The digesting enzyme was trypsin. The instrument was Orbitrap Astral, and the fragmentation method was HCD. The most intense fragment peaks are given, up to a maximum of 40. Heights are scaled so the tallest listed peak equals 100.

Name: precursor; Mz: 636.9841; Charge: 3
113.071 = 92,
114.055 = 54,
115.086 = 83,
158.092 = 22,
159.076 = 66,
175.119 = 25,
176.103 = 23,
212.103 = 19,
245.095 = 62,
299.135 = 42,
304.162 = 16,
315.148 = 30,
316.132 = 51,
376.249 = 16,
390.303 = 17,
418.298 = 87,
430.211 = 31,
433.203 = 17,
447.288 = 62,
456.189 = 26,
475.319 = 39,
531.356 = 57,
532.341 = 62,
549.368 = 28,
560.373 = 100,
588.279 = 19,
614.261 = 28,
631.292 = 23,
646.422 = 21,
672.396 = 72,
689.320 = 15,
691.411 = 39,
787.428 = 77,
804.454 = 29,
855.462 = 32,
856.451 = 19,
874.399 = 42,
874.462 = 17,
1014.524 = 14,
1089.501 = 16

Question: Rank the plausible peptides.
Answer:
#1 (+304.21)-AALMESQGQQQEER | 99%

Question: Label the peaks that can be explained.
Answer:
y1-NH3 158.092
y1 175.119
y2 304.162
b1 376.249
y3 433.203
b2 447.288
b3 560.373
y5 689.320
b4 691.411
y7 874.399
y9 1089.501

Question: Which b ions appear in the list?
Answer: b1, b2, b3 and b4.

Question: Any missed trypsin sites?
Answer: No.

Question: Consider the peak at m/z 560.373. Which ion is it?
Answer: The ion b3 accounts for m/z 560.373: the first 3 residues (AAL), charge 1+.